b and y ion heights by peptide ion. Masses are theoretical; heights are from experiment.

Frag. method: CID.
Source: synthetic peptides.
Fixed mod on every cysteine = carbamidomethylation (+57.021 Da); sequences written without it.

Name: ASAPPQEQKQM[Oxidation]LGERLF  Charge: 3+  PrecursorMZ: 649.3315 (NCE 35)
230.114; 1 (b3) | 279.170; 1 (y2) | 311.171; 1 (y5++)
327.166; 1 (b4) | 367.713; 1 (y6++) | 424.219; 1 (b5)
435.271; 1 (y3) | 441.231; 1 (y7++) | 469.241; 1 (b9++)
505.260; 1 (y8++) | 533.270; 1 (b10++) | 552.278; 7 (b6)
564.314; 2 (y4) | 569.308; 3 (y9++) | 606.788; 4 (b11++)
621.336; 12 (y5) | 633.337; 4 (y10++) | 663.330; 3 (b12++)
681.320; 2 (b7) | 691.840; 1 (b13++) | 697.858; 4 (y11++)
734.420; 5 (y6) | 756.362; 1 (b14++) | 761.888; 2 (y12++)
809.379; 2 (b8) | 810.414; 42 (y13++) | 834.412; 2 (b15++)
858.941; 100 (y14++) | 881.455; 2 (y7) | 890.954; 7 (b16++)
894.459; 21 (y15++) | 937.474; 2 (b9) | 937.975; 2 (y16++)
1009.514; 1 (y8) | 1065.532; 1 (b10) | 1137.609; 1 (y9)
1212.568; 1 (b11) | 1265.667; 1 (y10)

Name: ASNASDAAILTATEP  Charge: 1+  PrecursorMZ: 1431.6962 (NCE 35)
417.198; 1 (y4) | 518.246; 1 (y5) | 546.215; 1 (b6)
617.253; 1 (b7) | 631.330; 1 (y6) | 688.290; 2 (b8)
744.414; 1 (y7) | 801.374; 7 (b9) | 886.488; 1 (y9)
914.458; 11 (b10) | 1001.515; 1 (y10) | 1015.505; 12 (b11)
1086.543; 23 (b12) | 1088.547; 1 (y11) | 1187.590; 13 (b13)
1273.627; 1 (y13) | 1316.633; 100 (b14)

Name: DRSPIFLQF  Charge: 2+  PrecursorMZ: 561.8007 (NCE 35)
166.086; 8 (y1) | 272.135; 3 (b2) | 285.156; 1 (b5++)
294.145; 20 (y2) | 358.690; 7 (b6++) | 359.167; 7 (b3)
407.229; 13 (y3) | 415.232; 69 (b7++) | 456.220; 2 (b4)
479.261; 100 (b8++) | 504.287; 1 (y8++) | 554.297; 14 (y4)
569.304; 26 (b5) | 667.381; 1 (y5) | 716.373; 38 (b6)
764.434; 4 (y6) | 829.457; 40 (b7) | 851.466; 4 (y7)
957.515; 30 (b8) | 1007.567; 1 (y8)

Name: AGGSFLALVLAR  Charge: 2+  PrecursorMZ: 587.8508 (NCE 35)
175.119; 5 (y1) | 186.087; 1 (b3) | 246.156; 36 (y2)
273.119; 5 (b4) | 359.240; 61 (y3) | 378.261; 1 (y7++)
420.188; 14 (b5) | 451.795; 1 (y8++) | 458.309; 73 (y4)
495.311; 1 (y9++) | 523.821; 4 (y10++) | 533.272; 31 (b6)
552.332; 4 (y11++) | 571.393; 72 (y5) | 604.309; 17 (b7)
642.430; 100 (y6) | 717.393; 34 (b8) | 755.514; 63 (y7)
816.461; 38 (b9) | 902.582; 25 (y8) | 929.545; 35 (b10)
989.614; 3 (y9) | 1000.583; 11 (b11) | 1046.636; 3 (y10)
1103.657; 1 (y11)

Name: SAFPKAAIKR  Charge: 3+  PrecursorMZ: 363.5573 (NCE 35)
152.111; 1 (y2++) | 159.076; 8 (b2) | 175.119; 2 (y1)
208.653; 1 (y3++) | 244.171; 1 (y4++) | 266.150; 1 (b5++)
279.690; 1 (y5++) | 303.214; 2 (y2) | 306.145; 4 (b3)
337.187; 1 (b7++) | 343.737; 6 (y6++) | 392.264; 60 (y7++)
403.198; 1 (b4) | 416.298; 1 (y3) | 457.777; 1 (b9++)
465.798; 100 (y8++) | 487.335; 1 (y4) | 501.316; 5 (y9++)
531.293; 1 (b5) | 558.372; 3 (y5) | 602.330; 1 (b6)
673.367; 1 (b7) | 686.467; 1 (y6) | 783.520; 1 (y7)
786.451; 1 (b8)

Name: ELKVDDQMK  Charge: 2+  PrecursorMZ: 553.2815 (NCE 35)
243.134; 1 (b2) | 261.123; 1 (y4++) | 278.153; 1 (y2)
293.166; 1 (b5++) | 318.637; 1 (y5++) | 368.171; 1 (y6++)
371.229; 1 (b3) | 406.212; 8 (y3) | 414.709; 1 (b7++)
432.218; 7 (y7++) | 470.297; 1 (b4) | 480.229; 1 (b8++)
488.760; 14 (y8++) | 521.239; 100 (y4) | 585.324; 1 (b5)
636.266; 6 (y5) | 700.351; 6 (b6) | 735.334; 7 (y6)
828.410; 1 (b7) | 863.429; 3 (y7) | 959.450; 4 (b8)
976.513; 1 (y8)

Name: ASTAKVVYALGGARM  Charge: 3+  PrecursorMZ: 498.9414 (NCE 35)
150.058; 2 (y1) | 159.076; 1 (b2) | 189.102; 1 (y3++)
230.132; 1 (b5++) | 246.123; 1 (y5++) | 260.124; 1 (b3)
302.665; 14 (y6++) | 306.159; 2 (y2) | 329.200; 1 (b7++)
331.161; 1 (b4) | 338.184; 4 (y7++) | 377.197; 5 (y3)
410.732; 4 (b8++) | 419.716; 4 (y8++) | 434.218; 50 (y4)
446.250; 24 (b9++) | 459.256; 5 (b5) | 469.250; 3 (y9++)
491.239; 100 (y5) | 502.792; 1 (b10++) | 531.303; 40 (b11++)
558.325; 1 (b6) | 559.814; 10 (b12++) | 595.332; 5 (b13++)
604.324; 10 (y6) | 618.350; 2 (y12++) | 657.393; 5 (b7)
668.874; 4 (y13++) | 673.383; 31 (b14++) | 675.361; 5 (y7)
712.390; 1 (y14++) | 820.456; 4 (b8) | 838.424; 1 (y8)
891.493; 23 (b9) | 937.492; 1 (y9) | 1004.578; 1 (b10)
1036.561; 1 (y10) | 1118.620; 1 (b12)

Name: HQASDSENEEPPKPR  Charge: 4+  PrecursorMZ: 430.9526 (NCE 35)
169.085; 1 (b3++) | 175.119; 2 (y1) | 212.601; 4 (b4++)
241.810; 1 (y6+++) | 249.163; 2 (y4++) | 266.125; 3 (b2)
270.114; 2 (b5++) | 272.172; 4 (y2) | 284.824; 1 (y7+++)
297.690; 16 (y5++) | 313.630; 10 (b6++) | 322.838; 16 (y8+++)
337.162; 9 (b3) | 362.211; 10 (y6++) | 365.852; 10 (y9+++)
378.151; 16 (b7++) | 394.863; 21 (y10+++) | 400.267; 2 (y3)
424.194; 33 (b4) | 435.173; 1 (b8++) | 462.216; 2 (y12+++)
483.754; 100 (y8++) | 483.880; 100 (b13+++) | 497.319; 3 (y4)
499.694; 5 (b9++) | 516.230; 5 (b14+++) | 539.221; 23 (b5)
548.275; 21 (y9++) | 564.215; 3 (b10++) | 591.791; 9 (y10++)
594.372; 3 (y5) | 612.742; 1 (b11++) | 626.253; 5 (b6)
725.316; 1 (b13++) | 755.295; 3 (b7) | 792.368; 1 (y14++)
852.457; 1 (y7) | 869.338; 1 (b8)

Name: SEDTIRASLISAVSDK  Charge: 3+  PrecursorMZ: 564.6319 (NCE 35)
175.090; 1 (y3++) | 217.082; 13 (b2) | 260.142; 2 (y5++)
262.140; 2 (y2) | 332.109; 5 (b3) | 349.172; 7 (y3)
351.674; 4 (b6++) | 360.200; 10 (y7++) | 387.193; 3 (b7++)
416.742; 6 (y8++) | 430.709; 8 (b8++) | 433.157; 6 (b4)
448.240; 18 (y4) | 460.258; 5 (y9++) | 487.251; 38 (b9++)
495.777; 3 (y10++) | 519.277; 21 (y5) | 543.793; 34 (b10++)
546.241; 35 (b5) | 573.828; 8 (y11++) | 587.309; 14 (b11++)
606.309; 64 (y6) | 622.828; 6 (b12++) | 630.370; 14 (y12++)
672.362; 7 (b13++) | 680.893; 21 (y13++) | 702.342; 6 (b6)
715.878; 5 (b14++) | 719.393; 37 (y7) | 738.407; 100 (y14++)
773.379; 9 (b7) | 773.391; 9 (b15++) | 802.928; 3 (y15++)
832.477; 9 (y8) | 860.411; 5 (b8) | 919.509; 2 (y9)
973.495; 17 (b9) | 990.547; 2 (y10) | 1086.579; 2 (b10)
1173.611; 1 (b11) | 1244.648; 1 (b12)